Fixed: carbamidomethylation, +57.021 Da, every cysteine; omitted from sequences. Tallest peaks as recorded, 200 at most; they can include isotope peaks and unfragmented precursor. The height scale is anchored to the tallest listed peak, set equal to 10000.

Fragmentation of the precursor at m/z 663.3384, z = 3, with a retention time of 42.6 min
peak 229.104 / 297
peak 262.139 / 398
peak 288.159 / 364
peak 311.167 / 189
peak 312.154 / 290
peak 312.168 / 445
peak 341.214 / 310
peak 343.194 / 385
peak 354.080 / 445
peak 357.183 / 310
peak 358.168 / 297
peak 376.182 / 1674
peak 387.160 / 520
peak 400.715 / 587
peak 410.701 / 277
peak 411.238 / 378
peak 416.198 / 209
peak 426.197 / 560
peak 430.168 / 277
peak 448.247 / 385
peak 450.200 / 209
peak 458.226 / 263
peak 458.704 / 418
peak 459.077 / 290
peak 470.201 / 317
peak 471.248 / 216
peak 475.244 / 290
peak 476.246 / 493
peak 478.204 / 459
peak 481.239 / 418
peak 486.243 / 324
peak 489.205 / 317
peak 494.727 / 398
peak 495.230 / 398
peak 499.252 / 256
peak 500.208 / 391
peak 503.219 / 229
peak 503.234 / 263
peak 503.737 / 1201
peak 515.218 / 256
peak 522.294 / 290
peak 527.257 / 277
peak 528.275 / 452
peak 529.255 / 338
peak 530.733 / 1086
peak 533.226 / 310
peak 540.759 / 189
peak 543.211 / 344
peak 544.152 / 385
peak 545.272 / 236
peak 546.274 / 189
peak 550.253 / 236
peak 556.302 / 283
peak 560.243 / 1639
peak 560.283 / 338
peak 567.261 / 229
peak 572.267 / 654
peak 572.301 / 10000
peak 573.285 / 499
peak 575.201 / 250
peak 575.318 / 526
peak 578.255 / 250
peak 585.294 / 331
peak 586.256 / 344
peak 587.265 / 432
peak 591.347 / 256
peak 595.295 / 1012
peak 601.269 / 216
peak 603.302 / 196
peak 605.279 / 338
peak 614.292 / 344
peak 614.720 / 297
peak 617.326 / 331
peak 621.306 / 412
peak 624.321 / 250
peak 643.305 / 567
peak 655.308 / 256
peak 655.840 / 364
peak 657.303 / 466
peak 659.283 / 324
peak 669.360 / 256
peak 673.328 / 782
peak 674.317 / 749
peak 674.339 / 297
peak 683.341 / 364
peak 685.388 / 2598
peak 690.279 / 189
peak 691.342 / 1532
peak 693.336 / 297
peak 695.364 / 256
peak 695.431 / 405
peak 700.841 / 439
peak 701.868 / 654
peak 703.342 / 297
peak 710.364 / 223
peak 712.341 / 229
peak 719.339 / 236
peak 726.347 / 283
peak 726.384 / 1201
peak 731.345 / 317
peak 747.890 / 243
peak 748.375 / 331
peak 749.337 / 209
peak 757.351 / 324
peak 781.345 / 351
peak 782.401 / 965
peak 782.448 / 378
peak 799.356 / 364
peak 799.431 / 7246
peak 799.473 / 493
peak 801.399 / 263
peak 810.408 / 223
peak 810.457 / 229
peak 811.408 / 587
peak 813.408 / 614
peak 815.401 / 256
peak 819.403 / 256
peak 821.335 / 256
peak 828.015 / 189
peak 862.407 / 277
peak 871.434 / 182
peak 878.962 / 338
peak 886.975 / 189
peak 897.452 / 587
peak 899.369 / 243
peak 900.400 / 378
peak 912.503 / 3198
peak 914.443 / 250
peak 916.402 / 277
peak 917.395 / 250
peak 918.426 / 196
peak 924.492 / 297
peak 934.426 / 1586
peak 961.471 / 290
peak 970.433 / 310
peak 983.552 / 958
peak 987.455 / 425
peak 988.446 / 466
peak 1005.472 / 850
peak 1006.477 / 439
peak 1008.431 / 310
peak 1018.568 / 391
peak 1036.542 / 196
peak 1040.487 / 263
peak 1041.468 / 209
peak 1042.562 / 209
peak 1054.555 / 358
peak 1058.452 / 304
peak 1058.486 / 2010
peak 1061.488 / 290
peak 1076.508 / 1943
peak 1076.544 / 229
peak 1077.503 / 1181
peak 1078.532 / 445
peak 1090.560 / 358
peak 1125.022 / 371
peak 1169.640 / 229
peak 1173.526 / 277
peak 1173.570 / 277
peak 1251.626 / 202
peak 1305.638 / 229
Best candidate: AGSFNTLGADAAINLPVNDK [near certain, 99%]
PTMs: none; Calculated monoisotopic mass: 1987.0011 Da; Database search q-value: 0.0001; From protein: Ferrichrome-iron receptor (CCNA_01856, A0A0H3C999); Location: 219-238; Taxon: Caulobacter vibrioides; Observed mass: 1986.993 Da; Residues the ladder does not order: A1-S3, F4-T6, D19-K20
Peak labels:
ion	m/z
y2+	262.14
y6++	343.19
y3-H2O+	358.17
y3+	376.18
PVND internal	426.20
y8-NH3++	448.25
SFNT internal	450.20
y4-NH3+	458.23
y4+	475.24
b6-H2O+	560.24
y5+	572.30
b6+	578.26
b7-H2O+	673.33
b7-NH3+	674.32
y6+	685.39
b7+	691.34
b8-NH3+	731.35
y15-NH3++	747.89
b8+	748.38
y7-NH3+	782.40
y7+	799.43
b9-H2O+	801.40
b9+	819.40
y17++	886.98
y8+	912.50
b10-H2O+	916.40
b10+	934.43
y9+	983.55
b11-H2O+	987.46
b11-NH3+	988.45
b11+	1005.47
b11+ iso1	1006.48
b12-H2O+	1058.49
b12+	1076.51
b12+ iso1	1077.50

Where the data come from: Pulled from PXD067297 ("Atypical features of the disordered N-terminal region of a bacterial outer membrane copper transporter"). The specimen is from Caulobacter vibrioides NA1000. Experimental condition: strain: NA1000; medium: PYE. Proteins were proteolysed with trypsin. For these measurements the instrument was timsTOF Pro.